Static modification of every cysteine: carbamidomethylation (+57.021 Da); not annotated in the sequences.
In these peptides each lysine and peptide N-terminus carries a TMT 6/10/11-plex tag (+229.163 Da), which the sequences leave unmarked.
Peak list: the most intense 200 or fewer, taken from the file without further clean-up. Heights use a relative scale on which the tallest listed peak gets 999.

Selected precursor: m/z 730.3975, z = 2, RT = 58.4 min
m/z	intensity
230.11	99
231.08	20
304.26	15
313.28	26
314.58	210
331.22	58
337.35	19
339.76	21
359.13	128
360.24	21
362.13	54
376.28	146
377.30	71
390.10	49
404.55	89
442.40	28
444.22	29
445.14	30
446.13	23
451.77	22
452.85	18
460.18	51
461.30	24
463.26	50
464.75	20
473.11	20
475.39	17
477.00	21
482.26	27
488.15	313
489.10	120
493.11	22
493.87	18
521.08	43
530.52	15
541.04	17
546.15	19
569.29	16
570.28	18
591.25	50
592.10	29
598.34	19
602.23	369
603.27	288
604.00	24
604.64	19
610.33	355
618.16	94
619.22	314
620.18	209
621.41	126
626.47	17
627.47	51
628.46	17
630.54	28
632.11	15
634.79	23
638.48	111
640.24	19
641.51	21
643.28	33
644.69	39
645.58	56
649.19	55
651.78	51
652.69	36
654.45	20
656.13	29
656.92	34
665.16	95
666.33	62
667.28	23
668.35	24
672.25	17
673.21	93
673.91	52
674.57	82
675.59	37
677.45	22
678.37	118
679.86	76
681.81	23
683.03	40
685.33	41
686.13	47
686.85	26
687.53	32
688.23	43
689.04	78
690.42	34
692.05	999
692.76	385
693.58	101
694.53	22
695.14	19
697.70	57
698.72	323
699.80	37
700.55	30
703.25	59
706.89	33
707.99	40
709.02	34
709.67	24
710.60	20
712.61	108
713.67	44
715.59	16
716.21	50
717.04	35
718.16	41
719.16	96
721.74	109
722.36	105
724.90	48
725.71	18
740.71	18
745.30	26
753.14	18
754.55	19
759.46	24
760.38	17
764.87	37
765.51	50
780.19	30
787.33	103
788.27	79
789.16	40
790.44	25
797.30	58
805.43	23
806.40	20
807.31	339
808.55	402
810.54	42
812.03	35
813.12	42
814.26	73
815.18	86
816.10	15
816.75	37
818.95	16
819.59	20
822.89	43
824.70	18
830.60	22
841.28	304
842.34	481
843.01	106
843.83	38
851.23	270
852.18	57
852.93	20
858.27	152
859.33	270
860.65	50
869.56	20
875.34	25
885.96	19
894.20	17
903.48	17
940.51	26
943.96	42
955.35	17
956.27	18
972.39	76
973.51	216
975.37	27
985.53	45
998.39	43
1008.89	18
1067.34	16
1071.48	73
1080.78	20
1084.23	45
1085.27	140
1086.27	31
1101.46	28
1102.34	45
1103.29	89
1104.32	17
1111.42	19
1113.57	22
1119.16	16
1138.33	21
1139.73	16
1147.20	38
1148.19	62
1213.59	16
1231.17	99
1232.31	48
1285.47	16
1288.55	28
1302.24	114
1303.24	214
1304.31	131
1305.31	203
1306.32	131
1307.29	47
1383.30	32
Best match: EEMPAAPEK, confident
Elemental formula: C58[13C]8H108N12[15N]2O20S
Calculated mass: 1458.7794 Da
Share of listed intensity explained: 17%
Bond coverage: 7 of 8
Taxon: Mus musculus
Neutral mass: 1458.780 Da
Fragment ions:
376.28: y1
602.23: y3
673.21: y4
841.28: y6
972.39: y7
1101.46: y8
359.13: b1
488.15: b2
619.22: b3
716.21: b4
787.33: b5
858.27: b6
331.22: a1
460.18: a2
591.25: a3
360.24: b1 isotope
489.10: b2 isotope

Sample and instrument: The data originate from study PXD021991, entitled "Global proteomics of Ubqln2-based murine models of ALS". Species in the dataset: Homo sapiens and Mus musculus. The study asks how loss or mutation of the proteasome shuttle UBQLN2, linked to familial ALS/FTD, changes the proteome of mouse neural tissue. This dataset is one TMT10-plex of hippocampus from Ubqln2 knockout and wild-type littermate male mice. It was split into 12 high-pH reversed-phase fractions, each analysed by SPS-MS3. Digestion of the proteins employed trypsin. The method of fragmentation was CID. Fragments were measured at unit resolution, so match them within 0.5 m/z.